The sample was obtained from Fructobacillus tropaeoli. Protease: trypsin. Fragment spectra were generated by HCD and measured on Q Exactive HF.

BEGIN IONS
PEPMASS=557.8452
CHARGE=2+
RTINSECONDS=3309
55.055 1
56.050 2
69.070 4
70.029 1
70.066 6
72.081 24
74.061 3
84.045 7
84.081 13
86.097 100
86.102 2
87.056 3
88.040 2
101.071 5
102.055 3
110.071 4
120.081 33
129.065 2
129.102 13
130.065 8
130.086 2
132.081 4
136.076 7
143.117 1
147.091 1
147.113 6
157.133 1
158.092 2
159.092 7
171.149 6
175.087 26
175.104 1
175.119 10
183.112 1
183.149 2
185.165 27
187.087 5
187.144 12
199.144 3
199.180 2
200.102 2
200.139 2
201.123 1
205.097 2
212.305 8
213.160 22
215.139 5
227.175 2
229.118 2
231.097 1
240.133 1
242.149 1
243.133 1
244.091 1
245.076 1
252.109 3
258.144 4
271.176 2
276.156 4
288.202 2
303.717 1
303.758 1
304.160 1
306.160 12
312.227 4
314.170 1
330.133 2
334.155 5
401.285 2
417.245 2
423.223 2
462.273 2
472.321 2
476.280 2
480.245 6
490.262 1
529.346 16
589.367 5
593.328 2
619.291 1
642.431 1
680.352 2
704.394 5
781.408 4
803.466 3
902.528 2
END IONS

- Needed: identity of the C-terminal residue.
  Arginine, symbol R.

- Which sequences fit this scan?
  1) IVVVDLSTIR 0.99

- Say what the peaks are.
  175.119: y1+; 288.202: y2+; 476.280: y4+; 589.367: y5+; 704.394: y6+; 803.466: y7+; 902.528: y8+; 213.160: b2+; 312.227: b3+; 158.092: y1-NH3+; 271.176: y2-NH3+; 185.165: a2+; 171.149: int(VV-CO); 183.112: int(LS-H2O); 187.144: int(TI-CO); 199.144: int(VV); 201.123: int(LS); 215.139: int(TI); 229.118: int(DL); 314.170: int(VVD); 72.081: immonium V; 74.061: immonium T; 86.097: immonium L/I; 88.040: immonium D
Apparently also in the isolation window: FWTSIGFEK [z=2] - 147.113: y1+; 276.156: y2+; 334.155: b2+; 423.223: y3+; 480.245: y4+; 593.328: y5+; 781.408: y7+